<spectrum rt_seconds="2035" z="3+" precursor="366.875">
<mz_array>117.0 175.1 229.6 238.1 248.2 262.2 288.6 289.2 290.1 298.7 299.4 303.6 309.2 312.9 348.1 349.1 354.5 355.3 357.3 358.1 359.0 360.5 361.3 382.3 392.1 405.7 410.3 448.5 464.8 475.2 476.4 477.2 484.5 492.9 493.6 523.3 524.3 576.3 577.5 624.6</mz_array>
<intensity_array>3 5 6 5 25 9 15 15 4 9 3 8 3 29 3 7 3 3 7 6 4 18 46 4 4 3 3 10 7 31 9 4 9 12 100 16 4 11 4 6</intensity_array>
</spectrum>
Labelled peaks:
y8++: 493.6
y3: 475.2
b6++: 312.9
b5: 523.3
y4++: 288.6
y2: 289.2
y4: 576.3
b5++: 262.2
y3 M+1: 476.4
b6-H2O++: 303.6
y7++: 464.8
y1: 175.1
b5 M+1: 524.3
b7++: 405.7
Peptide call: LGRPVTWNR
How sure: 99%
Close rivals: none
Calculated mass: 1097.6094 Da
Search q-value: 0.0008
Protein match: Sentrin-specific protease 5 (SENP5, Q96HI0)
Species: Homo sapiens
Measured neutral mass: 1097.603 Da
Stretches of unproven order: R3-V5

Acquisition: Organism(s): Homo sapiens. Digestion enzyme: trypsin. Fragmentation: CID; instrument: LTQ Orbitrap Velos. Fragments were measured at unit resolution, so match them within 0.5 m/z.